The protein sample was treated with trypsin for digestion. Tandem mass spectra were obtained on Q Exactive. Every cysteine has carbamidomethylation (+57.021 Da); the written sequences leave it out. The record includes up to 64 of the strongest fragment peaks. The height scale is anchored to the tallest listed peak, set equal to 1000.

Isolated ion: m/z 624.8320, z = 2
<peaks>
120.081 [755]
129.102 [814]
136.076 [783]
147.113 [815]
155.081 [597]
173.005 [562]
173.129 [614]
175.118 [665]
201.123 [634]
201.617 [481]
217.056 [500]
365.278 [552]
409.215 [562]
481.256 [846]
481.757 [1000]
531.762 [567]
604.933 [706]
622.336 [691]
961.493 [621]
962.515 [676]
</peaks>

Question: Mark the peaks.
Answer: y(8)++ isotope (481.757), y(8)++ (481.256), immonium Y (136.076), y(5) (622.336), y(1) (175.118), b(2) (201.123), y(8) (961.493), a(2) (173.129), y(3) (409.215)

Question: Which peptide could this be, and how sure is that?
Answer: ISSPELNVAYR (confidence 99%)